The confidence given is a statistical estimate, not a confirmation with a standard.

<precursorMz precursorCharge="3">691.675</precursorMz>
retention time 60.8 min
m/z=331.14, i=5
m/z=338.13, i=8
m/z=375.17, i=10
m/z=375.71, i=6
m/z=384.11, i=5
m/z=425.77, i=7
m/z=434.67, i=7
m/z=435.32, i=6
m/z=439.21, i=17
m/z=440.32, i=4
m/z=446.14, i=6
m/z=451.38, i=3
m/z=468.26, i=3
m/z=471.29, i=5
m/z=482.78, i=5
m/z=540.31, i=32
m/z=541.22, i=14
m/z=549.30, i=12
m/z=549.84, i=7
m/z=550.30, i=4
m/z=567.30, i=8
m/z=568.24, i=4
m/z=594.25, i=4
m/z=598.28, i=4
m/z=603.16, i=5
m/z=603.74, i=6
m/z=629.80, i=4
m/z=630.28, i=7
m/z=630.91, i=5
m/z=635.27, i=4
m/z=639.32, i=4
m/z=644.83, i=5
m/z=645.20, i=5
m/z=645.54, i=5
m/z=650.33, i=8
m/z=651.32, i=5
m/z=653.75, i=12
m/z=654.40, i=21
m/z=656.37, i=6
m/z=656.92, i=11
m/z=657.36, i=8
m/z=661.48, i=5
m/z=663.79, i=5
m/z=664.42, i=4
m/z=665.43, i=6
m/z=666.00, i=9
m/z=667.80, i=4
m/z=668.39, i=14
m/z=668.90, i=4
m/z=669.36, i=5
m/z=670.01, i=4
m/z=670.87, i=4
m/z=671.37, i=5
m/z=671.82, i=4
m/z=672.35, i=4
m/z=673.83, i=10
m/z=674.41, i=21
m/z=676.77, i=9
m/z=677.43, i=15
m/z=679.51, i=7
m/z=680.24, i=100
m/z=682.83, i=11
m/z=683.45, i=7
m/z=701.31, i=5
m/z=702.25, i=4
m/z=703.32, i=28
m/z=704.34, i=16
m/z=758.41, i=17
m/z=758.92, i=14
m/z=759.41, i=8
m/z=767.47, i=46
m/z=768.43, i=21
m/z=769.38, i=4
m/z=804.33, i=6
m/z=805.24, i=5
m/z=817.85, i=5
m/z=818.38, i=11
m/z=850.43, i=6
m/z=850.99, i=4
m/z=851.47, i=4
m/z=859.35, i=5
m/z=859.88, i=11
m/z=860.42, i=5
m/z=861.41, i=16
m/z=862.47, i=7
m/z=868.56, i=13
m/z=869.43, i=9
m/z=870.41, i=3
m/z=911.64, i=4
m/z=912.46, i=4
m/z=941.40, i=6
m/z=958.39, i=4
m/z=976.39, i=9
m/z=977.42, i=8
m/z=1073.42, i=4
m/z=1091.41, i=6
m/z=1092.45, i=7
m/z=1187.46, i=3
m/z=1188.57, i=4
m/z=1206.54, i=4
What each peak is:
y2 +YR: 338.13
y3 +T: 439.21
y4 +T: 540.31
y5 +Y: 703.32
y6 +T: 804.33
y7 +G: 861.41
y8 +D: 976.39
y9 +D: 1091.41
y11(2+) +TN: 653.75
b1 +[TMTpro]-Y: 468.26
b2 +V: 567.30
b3 +T: 668.39
b12(2+): 818.38
b3-H2O: 650.33
b10-H2O(2+): 676.77
b11-H2O(2+): 758.41
b7(2+) or b2-H2O: 549.30
b4 or b11(2+): 767.47
b5 or b13(2+): 868.56
y4+i: 541.22
b2+i: 568.24
y5+i: 704.34
y7+i: 862.47
Sequences that fit:
1. [TMTpro]-YVTVTNDDGTYTTYR - very strong
Monoisotopic mass: 2072.0023 Da; Intensity explained: 35%; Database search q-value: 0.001; Source protein: DNA-directed RNA polymerase subunit beta (rpoB, A0A291QE99); Protein positions: 643-657; Protein's organism: Streptomyces formicae; Observed mass: 2072.003 Da; Order not fixed by the main ion series: T5-N6, Y14-R15

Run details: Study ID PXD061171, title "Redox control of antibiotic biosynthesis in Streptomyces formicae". The sample under study is from Streptomyces formicae. Proteolysis: trypsin. Instrument: Orbitrap Eclipse (fragmentation by CID). Fragment masses are of low resolution, good to about 0.5 m/z.